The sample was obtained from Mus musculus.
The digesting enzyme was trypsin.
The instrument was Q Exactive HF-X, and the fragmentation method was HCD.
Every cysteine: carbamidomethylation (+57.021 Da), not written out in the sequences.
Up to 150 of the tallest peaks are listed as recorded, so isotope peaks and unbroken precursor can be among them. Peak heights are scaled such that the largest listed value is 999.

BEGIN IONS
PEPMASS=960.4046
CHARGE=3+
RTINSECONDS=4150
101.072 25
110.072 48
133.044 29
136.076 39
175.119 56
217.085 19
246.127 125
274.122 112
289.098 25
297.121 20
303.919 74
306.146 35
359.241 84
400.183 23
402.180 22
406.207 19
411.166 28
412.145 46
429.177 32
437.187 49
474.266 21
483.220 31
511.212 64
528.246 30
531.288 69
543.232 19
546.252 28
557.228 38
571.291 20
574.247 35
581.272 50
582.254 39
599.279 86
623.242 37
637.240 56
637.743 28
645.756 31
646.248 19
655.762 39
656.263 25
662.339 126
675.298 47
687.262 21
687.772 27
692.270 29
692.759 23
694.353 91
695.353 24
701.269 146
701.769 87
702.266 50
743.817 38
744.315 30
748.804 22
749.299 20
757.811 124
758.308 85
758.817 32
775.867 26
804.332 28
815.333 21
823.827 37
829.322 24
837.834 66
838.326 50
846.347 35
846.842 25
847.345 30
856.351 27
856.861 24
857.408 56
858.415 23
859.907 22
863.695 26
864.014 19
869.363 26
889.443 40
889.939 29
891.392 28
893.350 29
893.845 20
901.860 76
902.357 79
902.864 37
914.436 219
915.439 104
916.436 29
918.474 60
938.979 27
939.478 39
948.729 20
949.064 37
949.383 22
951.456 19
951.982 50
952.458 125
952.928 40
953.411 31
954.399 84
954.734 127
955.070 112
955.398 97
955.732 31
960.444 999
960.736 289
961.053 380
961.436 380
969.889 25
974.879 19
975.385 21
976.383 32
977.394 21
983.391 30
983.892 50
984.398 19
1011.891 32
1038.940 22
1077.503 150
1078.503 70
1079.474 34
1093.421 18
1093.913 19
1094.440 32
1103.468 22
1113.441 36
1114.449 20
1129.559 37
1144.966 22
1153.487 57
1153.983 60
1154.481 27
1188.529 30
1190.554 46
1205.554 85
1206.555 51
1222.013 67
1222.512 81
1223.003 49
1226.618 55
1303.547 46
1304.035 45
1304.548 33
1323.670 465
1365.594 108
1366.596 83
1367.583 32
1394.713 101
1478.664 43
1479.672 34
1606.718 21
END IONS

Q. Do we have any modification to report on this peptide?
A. No modifications to list.

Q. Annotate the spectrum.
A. y1 +R 175.119, y3 +AL 359.241, y4 +D 474.266, y5 +G 531.288, y6 +Y 694.353, y7 +Y 857.408, y8 +G 914.436, y9 +Y 1077.503, y10 +Q 1205.554, y11 +C 1365.594, y12 +L 1478.664, y13 +Q 1606.718, y19^2 1153.487, y20^2 +H 1222.013, y21^2 +Y 1303.547, y21^3 869.363, b2 +CL 274.122, b3 +Y 437.187, b4 +H 574.247, b5 +T 675.298, b6 +E 804.332, b8 +GD 976.383, b9 +H 1113.441, b9^2 557.228, b10^2 +C 637.240, b11^2 +Q 701.269, b12^2 +L 757.811, b13^2 +C 837.834, b14^2 +Q 901.860, b15^2 +Y 983.391, b16^2 +G 1011.891, b17^2 +Y 1093.421, y10-17 1188.529, y18-17^2 1094.440, y19-17^2 1144.966, b11-18^2 692.270, b11-17^2 692.759, b12-18^2 748.804, b13-17^2 829.322, b14-17^2 893.350, b15-17^2 974.879, a1 133.044, a2 246.127, a4 546.252, prec-18^3 954.399, internal-CQ 289.098, internal-YHT 402.180, immonium Q 101.072, immonium H 110.072, immonium Y 136.076, b10^2+i 637.743, y6+i 695.353, b11^2+i 701.769, b11^2+2i 702.266, b12-18^2+i 749.299, b12^2+i 758.308, y7+i 858.415, b14-17^2+i 893.845, b14^2+i 902.357, b14^2+2i 902.864, y8+i 915.439, y8+2i 916.436, prec-18^3+i 954.734, prec-18^3+2i 955.070, prec-18^3+3i 955.398, b15-17^2+i 975.385, b8+i 977.394, b15^2+i 983.892, b15^2+2i 984.398, y9+i 1078.503, b17^2+i 1093.913, b9+i 1114.449, y19^2+i 1153.983, y19^2+2i 1154.481, y10+i 1206.555, y20^2+i 1222.512, y20^2+2i 1223.003, y11+i 1366.596, y12+i 1479.672

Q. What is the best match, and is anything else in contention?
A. CLYHTEGDHCQLCQYGYYGDALR
Conf.: 0.99